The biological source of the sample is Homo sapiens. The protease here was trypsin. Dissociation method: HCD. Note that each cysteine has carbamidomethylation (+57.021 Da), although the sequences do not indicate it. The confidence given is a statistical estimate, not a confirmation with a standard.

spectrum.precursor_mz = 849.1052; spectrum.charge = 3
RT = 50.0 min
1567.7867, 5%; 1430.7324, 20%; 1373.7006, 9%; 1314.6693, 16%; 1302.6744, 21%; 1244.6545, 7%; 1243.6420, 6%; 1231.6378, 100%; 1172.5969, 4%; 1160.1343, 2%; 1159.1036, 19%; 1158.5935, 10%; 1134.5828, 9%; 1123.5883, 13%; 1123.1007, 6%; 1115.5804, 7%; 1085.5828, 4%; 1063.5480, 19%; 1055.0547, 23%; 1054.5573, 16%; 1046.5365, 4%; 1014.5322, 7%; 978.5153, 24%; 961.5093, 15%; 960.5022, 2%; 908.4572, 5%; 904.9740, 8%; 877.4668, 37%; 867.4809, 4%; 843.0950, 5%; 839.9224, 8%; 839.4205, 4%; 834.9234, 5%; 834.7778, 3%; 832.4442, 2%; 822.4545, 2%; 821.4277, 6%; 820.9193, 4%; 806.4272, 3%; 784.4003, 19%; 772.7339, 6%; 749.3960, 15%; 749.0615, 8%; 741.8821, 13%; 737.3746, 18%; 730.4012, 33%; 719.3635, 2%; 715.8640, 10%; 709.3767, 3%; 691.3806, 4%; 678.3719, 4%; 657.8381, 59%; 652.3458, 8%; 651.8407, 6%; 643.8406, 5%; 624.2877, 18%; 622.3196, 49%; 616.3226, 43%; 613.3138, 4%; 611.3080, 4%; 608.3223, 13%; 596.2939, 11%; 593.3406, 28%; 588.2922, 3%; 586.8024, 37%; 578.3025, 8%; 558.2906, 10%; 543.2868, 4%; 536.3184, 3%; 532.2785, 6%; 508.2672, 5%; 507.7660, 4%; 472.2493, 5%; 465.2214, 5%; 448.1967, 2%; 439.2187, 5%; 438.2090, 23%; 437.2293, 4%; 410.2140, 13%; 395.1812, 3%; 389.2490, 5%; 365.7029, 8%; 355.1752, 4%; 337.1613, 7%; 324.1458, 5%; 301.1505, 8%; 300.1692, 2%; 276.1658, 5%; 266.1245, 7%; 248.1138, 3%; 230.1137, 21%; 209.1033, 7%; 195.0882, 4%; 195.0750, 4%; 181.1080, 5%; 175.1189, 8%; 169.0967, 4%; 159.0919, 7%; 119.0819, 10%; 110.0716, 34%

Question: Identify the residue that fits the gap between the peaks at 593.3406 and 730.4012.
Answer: They sit 137.0606 apart, and that matches histidine (H) (residue mass 137.0589).

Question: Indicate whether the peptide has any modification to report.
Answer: No, there is none to report.

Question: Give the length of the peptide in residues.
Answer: 22 residues long.

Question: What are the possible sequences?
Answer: TQAHWLLQHGAAPAWFHGFITR, almost certain

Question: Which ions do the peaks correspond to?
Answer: 175.1189 [y1], 276.1658 [y2], 389.2490 [y3], 536.3184 [y4], 593.3406 [y5], 730.4012 [y6], 365.7029 [y6++], 877.4668 [y7], 1063.5480 [y8], 532.2785 [y8++], 1134.5828 [y9], 1231.6378 [y10], 616.3226 [y10++], 1302.6744 [y11], 651.8407 [y11++], 1373.7006 [y12], 1430.7324 [y13], 715.8640 [y13++], 1567.7867 [y14], 784.4003 [y14++], 904.9740 [y16++], 961.5093 [y17++], 1054.5573 [y18++], 749.0615 [y19+++], 1158.5935 [y20++], 772.7339 [y20+++], 230.1137 [b2], 301.1505 [b3], 438.2090 [b4], 624.2877 [b5], 737.3746 [b6], 978.5153 [b8], 1115.5804 [b9], 558.2906 [b9++], 1172.5969 [b10], 586.8024 [b10++], 1243.6420 [b11], 622.3196 [b11++], 1314.6693 [b12], 657.8381 [b12++], 741.8821 [b14++], 834.9234 [b15++], 908.4572 [b16++], 839.4205 [y15-H2O++], 839.9224 [y15-NH3++], 719.3635 [b6-H2O], 832.4442 [b7-H2O], 960.5022 [b8-H2O], 613.3138 [b11-H2O++], 410.2140 [a4], 596.2939 [a5], 709.3767 [a6], 843.0950 [parent-H2O+++], 169.0967 [internal AP], 181.1080 [internal AH-CO], 195.0882 [internal HG], 209.1033 [internal AH], 266.1245 [internal QH], 300.1692 [internal WL], 324.1458 [internal HW], 337.1613 [internal QAH], 355.1752 [internal PAW], 395.1812 [internal AHW], 437.2293 [internal HWL], 508.2672 [internal AHWL], 110.0716 [immonium H], 159.0919 [immonium W], 652.3458 [y11++ 13C], 749.3960 [y19+++ 13C], 1055.0547 [y18++ 13C], 1159.1036 [y20++ 13C], 1244.6545 [b11 13C]